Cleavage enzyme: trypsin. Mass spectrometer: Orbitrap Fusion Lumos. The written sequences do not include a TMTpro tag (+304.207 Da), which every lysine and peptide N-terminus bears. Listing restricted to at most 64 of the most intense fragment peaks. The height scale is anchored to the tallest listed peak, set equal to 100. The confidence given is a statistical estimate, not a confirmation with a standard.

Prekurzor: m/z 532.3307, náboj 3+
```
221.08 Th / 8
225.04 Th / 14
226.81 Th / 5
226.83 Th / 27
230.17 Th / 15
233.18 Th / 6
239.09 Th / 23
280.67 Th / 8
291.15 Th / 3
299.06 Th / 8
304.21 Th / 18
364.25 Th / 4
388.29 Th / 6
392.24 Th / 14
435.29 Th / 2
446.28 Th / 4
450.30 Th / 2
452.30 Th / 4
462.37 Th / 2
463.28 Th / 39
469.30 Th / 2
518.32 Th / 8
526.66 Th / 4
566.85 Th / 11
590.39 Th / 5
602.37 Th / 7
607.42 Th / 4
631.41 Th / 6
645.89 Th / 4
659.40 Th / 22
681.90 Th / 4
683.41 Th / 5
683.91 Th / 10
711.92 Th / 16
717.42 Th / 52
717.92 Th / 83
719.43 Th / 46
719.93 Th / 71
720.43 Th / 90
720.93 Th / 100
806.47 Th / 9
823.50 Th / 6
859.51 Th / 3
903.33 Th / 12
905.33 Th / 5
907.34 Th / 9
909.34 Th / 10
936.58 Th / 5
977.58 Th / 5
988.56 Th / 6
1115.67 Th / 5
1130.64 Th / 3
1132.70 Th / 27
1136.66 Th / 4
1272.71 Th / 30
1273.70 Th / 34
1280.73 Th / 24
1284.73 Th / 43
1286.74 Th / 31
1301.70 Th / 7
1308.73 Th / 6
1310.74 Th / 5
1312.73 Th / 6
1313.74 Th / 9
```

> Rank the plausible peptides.
SAPVISEKR
Chance of being right: 0.99
Could also be: none in contention

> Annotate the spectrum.
y2²⁺: 304.21
a1: 364.25
b1: 392.24
a2: 435.29
b2: 463.28
y6²⁺: 518.32
y7²⁺: 566.85
y2-NH3: 590.39
y8²⁺: 602.37
y2: 607.42
a4: 631.41
b4: 659.40
y4-NH3: 806.47
y4: 823.50
b6: 859.51
y5: 936.58
b7: 988.56
y7-NH3: 1115.67
y7: 1132.70

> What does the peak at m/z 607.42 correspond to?
The ion at m/z 607.42 is y2, corresponding to the last 2 residues (KR), charge 1+.

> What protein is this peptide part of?
Lipoprotein (Bd1913, Q6MLU2), residues 59 to 67.

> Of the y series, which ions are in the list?
y2, y4, y5, y6, y7 and y8.

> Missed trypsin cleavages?
Missed cleavages: 1; C-terminal to K8.